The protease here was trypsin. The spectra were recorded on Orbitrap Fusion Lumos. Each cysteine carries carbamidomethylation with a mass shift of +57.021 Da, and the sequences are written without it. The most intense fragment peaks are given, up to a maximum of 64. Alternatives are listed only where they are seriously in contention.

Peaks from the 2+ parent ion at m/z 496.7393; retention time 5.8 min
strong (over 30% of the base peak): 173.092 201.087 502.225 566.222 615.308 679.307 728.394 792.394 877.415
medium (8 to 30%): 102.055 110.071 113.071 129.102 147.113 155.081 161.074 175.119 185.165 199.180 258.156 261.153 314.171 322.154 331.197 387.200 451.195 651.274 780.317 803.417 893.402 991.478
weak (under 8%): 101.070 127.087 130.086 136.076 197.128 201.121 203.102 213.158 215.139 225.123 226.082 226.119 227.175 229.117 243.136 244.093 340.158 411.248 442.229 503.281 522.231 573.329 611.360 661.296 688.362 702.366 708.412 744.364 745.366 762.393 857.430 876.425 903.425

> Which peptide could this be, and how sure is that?
AEILDEM(+15.99)R
Confidence in the match: confident, 99%

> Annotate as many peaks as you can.
- imm. E, 102.055
- a2, 173.092
- y1, 175.119
- int IL-CO, 199.180
- b2, 201.087
- int LD-CO, 201.121
- int EI-CO, 215.139
- int EI-H2O, 225.123
- int IL, 227.175
- int LD, 229.117
- int EI, 243.136
- y2-CH4SO, 258.156
- b3, 314.171
- y2, 322.154
- y5 2+, 340.158
- y3-CH4SO, 387.200
- y3, 451.195
- y4-CH4SO, 502.225
- y4, 566.222
- y5-CH4SO, 615.308
- y5-H2O, 661.296
- y5, 679.307
- y6-CH4SO, 728.394
- y6, 792.394
- y7-CH4SO, 857.430
- y7-H2O, 903.425

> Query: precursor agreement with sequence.
Expected m/z 496.7395; deviation -0.4 ppm.

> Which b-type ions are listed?
b2 and b3.

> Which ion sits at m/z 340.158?
m/z 340.158, ion y5 2+, the last 5 residues (LDEMR), charge 2+.

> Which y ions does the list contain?
y1, y2, y3, y4, y5 and y6.